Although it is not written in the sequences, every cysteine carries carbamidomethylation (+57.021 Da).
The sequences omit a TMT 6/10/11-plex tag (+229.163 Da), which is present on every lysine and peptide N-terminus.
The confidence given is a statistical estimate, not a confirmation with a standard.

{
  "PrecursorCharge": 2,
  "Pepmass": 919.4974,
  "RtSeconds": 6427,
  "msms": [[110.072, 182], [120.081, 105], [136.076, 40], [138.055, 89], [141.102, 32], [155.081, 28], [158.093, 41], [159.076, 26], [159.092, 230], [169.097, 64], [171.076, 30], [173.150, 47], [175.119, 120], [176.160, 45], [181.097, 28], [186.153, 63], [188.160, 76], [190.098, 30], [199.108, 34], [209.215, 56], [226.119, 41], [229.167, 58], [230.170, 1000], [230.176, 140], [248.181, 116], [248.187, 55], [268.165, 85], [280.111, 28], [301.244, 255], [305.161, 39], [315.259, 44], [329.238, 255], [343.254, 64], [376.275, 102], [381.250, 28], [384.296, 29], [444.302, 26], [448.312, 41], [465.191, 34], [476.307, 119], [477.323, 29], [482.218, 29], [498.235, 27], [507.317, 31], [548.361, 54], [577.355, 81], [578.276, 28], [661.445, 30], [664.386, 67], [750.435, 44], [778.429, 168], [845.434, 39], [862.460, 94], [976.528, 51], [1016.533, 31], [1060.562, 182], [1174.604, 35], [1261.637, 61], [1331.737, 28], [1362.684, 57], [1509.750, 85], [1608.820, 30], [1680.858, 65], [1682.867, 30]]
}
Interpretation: VFTSNPTPAVLCFR
How sure: almost certain, 99%
Also possible: -
Monoisotopic mass: 1836.9759 Da
Precursor mass error: +2.3 ppm
Intensity explained: 59%
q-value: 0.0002
Protein: F-BAR domain only protein 2 (FCHO2, Q0JRZ9)
Residues the ladder does not order: P6-T7, P8-L11, C12-F13
Fragment annotation: imm. F at 120.08, y1-NH3 at 158.09, y1 at 175.12, intact tag at 230.17, PAV internal at 268.17, a1 at 301.24, y2-NH3 at 305.16, b1 at 329.24, PAVL internal at 381.25, a2 at 448.31, y3-NH3 at 465.19, b2 at 476.31, y3 at 482.22, b3 at 577.36, y4-NH3 at 578.28, b4 at 664.39, a5 at 750.44, b5 at 778.43, y7-NH3 at 845.43, y7 at 862.46, b7 at 976.53, y9 at 1060.56, y10 at 1174.60, y11 at 1261.64, y12 at 1362.68, y13 at 1509.75

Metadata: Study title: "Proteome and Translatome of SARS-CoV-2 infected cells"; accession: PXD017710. The biological material was derived from Homo sapiens. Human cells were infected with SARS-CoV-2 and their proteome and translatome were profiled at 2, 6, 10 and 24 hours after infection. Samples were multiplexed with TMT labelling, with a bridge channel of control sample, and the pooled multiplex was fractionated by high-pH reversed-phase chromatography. Sample conditions: run type: fraction series; material: cells; fraction: 8. The digestion used trypsin. The instrument in this experiment was Q Exactive HF; ions were fragmented by HCD.